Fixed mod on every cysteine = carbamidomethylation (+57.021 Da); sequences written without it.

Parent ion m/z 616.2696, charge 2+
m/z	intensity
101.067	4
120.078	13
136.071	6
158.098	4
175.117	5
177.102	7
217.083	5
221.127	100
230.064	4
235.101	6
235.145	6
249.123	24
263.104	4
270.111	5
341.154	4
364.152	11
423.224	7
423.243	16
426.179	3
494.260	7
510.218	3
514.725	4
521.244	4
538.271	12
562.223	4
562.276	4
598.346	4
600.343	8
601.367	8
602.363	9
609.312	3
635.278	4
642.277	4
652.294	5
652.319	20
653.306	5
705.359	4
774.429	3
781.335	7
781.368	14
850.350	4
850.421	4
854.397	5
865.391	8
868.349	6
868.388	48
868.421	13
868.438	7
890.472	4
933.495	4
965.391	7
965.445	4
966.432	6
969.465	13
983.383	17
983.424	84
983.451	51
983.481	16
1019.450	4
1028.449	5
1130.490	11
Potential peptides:
#1 TFDSENDTFR (confidence 99%)
Calculated mass: 1230.5153 Da; Precursor error: +7.6 ppm; Explained intensity: 53%; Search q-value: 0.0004; Source protein: ER lumen protein-retaining receptor 3 (KDELR3, O43731); Protein's organism: Homo sapiens; Neutral mass: 1230.525 Da; Order not fixed by the main ion series: T8-F9
Identified fragments:
a2	221.13
y8	983.42
y7	868.39
b2	249.12
y3	423.24
imm F	120.08
y4	538.27
b3	364.15
y9	1130.49
y8-H2O	965.39
y6	781.34
internal-SE	217.08
y1	175.12
y5	652.29
internal-FD	263.10
y4-NH3	521.24
b5-H2O	562.22
y5-NH3	635.28
y7-NH3^2	426.18

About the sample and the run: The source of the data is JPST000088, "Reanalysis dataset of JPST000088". Sample organism: Homo sapiens. Proteolysis: trypsin. The spectra were recorded on TripleTOF 5600.